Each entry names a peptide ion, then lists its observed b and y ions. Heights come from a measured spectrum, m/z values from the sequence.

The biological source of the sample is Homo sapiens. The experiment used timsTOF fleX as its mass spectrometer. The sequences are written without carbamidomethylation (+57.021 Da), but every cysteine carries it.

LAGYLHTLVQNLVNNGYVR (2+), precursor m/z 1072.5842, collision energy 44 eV
405.213 62 b4+
608.315 73 y5+
655.356 79 b6+
722.358 33 y6+
968.556 41 b9+
1176.612 100 y10+
1275.680 29 y11+

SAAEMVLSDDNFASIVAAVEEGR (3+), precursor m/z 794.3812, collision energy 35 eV
361.183 29 y3+
490.197 72 b5+
490.226 26 y4+
589.265 58 b6+
589.294 83 y5+
660.331 66 y6+
702.349 44 b7+
731.368 62 y7+
789.381 82 b8+
830.437 47 y8+
896.939 100 y17++
904.408 53 b9+
943.521 51 y9+
1030.553 12 y10+
1101.590 42 y11+
1133.478 83 b11+

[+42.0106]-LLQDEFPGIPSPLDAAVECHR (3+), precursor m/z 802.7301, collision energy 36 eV
269.186 28 b2+
386.182 23 y6++
397.245 3 b3+
512.271 14 b4+
584.282 25 y10++
601.251 17 y4+
641.314 18 b5+
676.325 44 y12++
732.867 17 y13++
761.378 17 y14++
771.357 19 y6+
788.383 23 b6+
809.904 100 y15++
842.394 13 y7+
883.438 58 y16++
885.435 18 b7+
942.457 6 b8+
947.959 18 y17++
957.421 15 y8+
1005.473 25 y18++
1055.541 15 b9+
1069.502 38 y19++
1070.505 16 y9+
1126.044 18 y20++
1167.557 3 y10+
1254.590 19 y11+
1351.642 13 y12+